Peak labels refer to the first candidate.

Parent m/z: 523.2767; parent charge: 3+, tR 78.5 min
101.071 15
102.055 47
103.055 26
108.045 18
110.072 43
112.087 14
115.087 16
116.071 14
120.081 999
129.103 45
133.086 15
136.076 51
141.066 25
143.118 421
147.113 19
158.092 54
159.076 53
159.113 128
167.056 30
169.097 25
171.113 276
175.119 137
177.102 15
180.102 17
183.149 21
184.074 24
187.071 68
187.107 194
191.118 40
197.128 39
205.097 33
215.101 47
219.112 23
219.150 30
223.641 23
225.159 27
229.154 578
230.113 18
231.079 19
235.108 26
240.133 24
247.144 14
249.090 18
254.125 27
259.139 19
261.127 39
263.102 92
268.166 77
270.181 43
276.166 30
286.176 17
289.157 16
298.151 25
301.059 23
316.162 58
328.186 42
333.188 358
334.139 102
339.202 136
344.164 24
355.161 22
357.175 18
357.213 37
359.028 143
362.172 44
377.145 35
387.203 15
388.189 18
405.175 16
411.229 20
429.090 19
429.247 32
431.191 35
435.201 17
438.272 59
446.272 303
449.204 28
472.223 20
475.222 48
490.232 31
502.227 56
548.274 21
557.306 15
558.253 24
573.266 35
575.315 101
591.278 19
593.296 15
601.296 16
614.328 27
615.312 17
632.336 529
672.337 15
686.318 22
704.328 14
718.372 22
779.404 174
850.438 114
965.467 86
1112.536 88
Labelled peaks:
120.081	imm F
632.336	y6
143.118	a2
333.188	y3
446.272	y4
171.113	b2
187.107	internal-VS
779.404	y7
175.119	y1
339.202	b4-H2O
159.113	internal-VS-CO
850.438	y8
334.139	internal-FDA
575.315	y5
263.102	internal-FD
1112.536	y10
965.467	y9
268.166	internal-VVS-H2O
187.071	internal-DA
438.272	b5-H2O
316.162	y3-NH3
158.092	y1-NH3
159.076	internal-GT
102.055	imm E
362.172	internal-VFD
270.181	b3
191.118	internal-AF-CO
357.213	b4
205.097	internal-FG
429.247	y4-NH3
276.166	y2
219.150	internal-VF-CO
449.204	internal-SVFD
614.328	y6-H2O
235.108	internal-FD-CO
141.066	internal-GT-H2O
169.097	internal-VS-H2O
223.641	y4 2+
219.112	internal-AF
718.372	b7
259.139	y2-NH3
357.175	internal-GEIG
286.176	internal-VVS
615.312	y6-NH3
405.175	internal-AFGE
557.306	y5-H2O
177.102	internal-FG-CO
112.087	imm R-NH3
247.144	internal-VF
Putative peptide: AVVSVFDAFGEIGTR
Confidence in the match: 0.99
Runners-up: n/a
Modifications: none | Theoretical neutral mass: 1566.8042 Da | Mass error: +2.6 ppm | Matched intensity: 73% | Protein's organism: Drosophila melanogaster | Observed mass: 1566.808 Da | Order taken from the database: A1-V2

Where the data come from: In terms of species, the sample is from Drosophila melanogaster. The protein sample was treated with trypsin for digestion. Fragmentation: HCD; instrument: Q Exactive.